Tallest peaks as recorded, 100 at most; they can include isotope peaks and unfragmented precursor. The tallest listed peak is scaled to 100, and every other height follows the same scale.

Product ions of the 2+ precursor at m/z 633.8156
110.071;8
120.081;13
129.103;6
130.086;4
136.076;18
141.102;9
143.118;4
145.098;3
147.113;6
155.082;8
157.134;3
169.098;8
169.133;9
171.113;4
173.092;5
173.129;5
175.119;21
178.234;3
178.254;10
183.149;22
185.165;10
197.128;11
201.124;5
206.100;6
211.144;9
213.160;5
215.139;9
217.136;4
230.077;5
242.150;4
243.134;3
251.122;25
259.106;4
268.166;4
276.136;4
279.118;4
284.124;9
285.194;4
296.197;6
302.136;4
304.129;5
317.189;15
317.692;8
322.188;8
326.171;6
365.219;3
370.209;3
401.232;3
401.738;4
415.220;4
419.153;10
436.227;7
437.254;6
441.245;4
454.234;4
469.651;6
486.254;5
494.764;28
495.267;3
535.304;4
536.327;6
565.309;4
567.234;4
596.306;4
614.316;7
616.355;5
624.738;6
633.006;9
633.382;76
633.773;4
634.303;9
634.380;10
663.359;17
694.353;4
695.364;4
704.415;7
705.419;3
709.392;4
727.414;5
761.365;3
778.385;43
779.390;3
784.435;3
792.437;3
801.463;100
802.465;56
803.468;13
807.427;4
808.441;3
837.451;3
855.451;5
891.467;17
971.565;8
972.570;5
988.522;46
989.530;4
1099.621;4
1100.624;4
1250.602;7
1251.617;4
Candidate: MFPIDQVFNR
How sure: 90%
Modifications: none
Precursor mass error: -4.8 ppm
Backbone bonds with an ion: 7 of 9
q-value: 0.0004
Measured neutral mass: 1265.617 Da
Annotated peaks: immonium F 120.081 | y1 175.119 | a2 251.122 | b2 279.118 | internal PID 326.171 | y3 436.227 | internal PIDQ 454.234 | y8-NH3++ 486.254 | y8++ 494.764 | y8++ iso1 495.267 | y4 535.304 | y5 663.359 | y6-NH3 761.365 | y6 778.385 | y6 iso1 779.390 | y7 891.467 | y8 988.522 | y8 iso1 989.530

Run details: The specimen is from Moorella thermoacetica ATCC 39073. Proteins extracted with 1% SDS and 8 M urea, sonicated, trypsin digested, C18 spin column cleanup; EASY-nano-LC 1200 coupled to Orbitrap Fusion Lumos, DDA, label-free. Sample conditions: strain: ATCC 39073. Cleavage enzyme: trypsin. Tandem mass spectra were obtained on Orbitrap Fusion Lumos by means of HCD fragmentation.